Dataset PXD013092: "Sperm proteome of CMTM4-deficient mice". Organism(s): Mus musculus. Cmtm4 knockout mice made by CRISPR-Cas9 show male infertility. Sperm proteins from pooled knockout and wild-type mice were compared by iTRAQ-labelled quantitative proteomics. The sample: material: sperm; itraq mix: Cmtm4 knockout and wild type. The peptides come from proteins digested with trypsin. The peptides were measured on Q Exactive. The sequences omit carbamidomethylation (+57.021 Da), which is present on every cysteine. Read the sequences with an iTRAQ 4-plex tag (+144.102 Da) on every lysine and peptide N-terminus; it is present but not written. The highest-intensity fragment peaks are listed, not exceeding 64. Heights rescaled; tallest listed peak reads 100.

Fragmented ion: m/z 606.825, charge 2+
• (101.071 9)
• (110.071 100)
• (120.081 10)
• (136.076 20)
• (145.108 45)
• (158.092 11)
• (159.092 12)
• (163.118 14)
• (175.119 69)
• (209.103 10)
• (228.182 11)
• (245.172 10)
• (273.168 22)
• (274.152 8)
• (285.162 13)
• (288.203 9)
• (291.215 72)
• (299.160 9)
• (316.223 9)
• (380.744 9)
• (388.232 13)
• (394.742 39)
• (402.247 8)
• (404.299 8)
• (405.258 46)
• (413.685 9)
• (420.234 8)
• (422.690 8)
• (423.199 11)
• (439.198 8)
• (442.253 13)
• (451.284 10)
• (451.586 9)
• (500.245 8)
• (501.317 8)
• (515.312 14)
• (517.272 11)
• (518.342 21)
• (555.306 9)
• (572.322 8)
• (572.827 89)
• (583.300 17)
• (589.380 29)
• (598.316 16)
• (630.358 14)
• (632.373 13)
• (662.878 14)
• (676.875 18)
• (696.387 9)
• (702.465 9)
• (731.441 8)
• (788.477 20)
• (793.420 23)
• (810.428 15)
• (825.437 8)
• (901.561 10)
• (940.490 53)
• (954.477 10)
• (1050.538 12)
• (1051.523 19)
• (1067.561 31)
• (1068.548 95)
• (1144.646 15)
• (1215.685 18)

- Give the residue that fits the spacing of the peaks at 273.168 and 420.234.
  Gap: 147.066 | Match: phenylalanine (F) | Residue mass: 147.068

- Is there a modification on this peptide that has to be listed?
  No, nothing to report.

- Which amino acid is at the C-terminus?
  Arginine, written R.

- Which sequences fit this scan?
  QFYINVER
Assignment confidence: 0.99
Competing matches: none

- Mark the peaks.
  101.07 is Imm-Q; 120.08 is Imm-F; 136.08 is Imm-Y; 145.11 is whole tag; 158.09 is y1-17; 175.12 is y1; 245.17 is a1; 273.17 is b1; 420.23 is b2; 500.25 is y4-17; 517.27 is y4; 555.31 is a3; 583.30 is b3; 598.32 is p-17(2+); 630.36 is y5; 696.39 is b4; 793.42 is y6; 810.43 is b5; 940.49 is y7

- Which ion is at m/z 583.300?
  m/z 583.300 represents b3, namely the first 3 residues (QFY), charge 1+.

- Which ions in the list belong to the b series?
  b1, b2, b3, b4 and b5.